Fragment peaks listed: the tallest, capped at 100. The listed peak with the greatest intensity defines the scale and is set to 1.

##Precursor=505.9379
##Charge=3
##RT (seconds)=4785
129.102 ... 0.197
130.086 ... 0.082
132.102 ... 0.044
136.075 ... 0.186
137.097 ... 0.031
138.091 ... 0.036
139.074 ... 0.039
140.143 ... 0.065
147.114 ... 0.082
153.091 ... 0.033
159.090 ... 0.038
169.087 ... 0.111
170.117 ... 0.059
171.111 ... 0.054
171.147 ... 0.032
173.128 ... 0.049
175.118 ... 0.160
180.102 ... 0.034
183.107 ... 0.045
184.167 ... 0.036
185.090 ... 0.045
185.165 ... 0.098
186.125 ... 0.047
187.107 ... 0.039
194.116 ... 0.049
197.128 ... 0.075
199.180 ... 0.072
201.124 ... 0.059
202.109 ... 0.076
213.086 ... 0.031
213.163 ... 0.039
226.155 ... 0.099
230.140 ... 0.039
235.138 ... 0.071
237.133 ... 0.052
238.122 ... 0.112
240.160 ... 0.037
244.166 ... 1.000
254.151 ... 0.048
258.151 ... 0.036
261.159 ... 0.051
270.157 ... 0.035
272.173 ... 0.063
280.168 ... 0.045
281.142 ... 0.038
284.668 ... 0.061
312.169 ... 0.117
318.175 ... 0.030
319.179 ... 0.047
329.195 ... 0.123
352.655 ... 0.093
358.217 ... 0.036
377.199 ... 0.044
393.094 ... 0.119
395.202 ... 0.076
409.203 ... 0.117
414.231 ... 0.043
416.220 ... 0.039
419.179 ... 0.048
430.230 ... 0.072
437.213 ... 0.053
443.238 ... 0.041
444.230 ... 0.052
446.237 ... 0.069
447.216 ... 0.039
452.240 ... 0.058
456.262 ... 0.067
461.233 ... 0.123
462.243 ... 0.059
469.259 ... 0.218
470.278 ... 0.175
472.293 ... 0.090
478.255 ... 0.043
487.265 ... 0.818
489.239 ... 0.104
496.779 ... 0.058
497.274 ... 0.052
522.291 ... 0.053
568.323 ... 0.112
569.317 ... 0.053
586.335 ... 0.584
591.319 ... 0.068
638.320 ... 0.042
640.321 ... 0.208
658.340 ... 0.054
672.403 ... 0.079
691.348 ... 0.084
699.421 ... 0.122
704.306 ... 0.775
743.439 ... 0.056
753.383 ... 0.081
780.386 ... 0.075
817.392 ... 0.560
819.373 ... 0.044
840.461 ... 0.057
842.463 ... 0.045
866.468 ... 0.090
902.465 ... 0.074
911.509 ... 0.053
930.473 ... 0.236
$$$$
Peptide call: M[Oxidation]RN[Deamidated]GIDILVGTPGR - 95%
Modified residues: oxidation on M1 and deamidation on N3
Calculated mass: 1514.7875 Da
Explained intensity: 40%
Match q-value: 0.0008
From protein: Nucleolar RNA helicase 2 (DDX21, Q9NR30)
Position in protein: 305-318
Protein's organism: Homo sapiens
Order taken from the database: M1-N3, G4-D6, G10-T11, P12-G13
Annotated peaks: 175.118 is y1, 284.668 is y6-H2O 2+, 312.169 is y3-NH3, 329.195 is y3, 352.655 is b6 2+, 409.203 is b7 2+, 419.179 is b3, 469.259 is y5-H2O, 487.265 is y5, 568.323 is y6-H2O, 569.317 is y6-NH3, 586.335 is y6, 699.421 is y7, 704.306 is b6, 817.392 is b7, 930.473 is b8

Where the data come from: Sample organism: Homo sapiens. The study maps proteins associated with the motor protein KIF11 in intestinal epithelial Caco2 cells with or without RAB11 knockdown. KIF11 was immunoprecipitated from control and RAB11 knockdown cells, and no-antibody immunoprecipitations served as background controls. Sample conditions: strain: Caco2; material: cell lysate immunoprecipitate. Proteolytic enzyme: trypsin. Instrument: Q Exactive HF; fragmentation: HCD.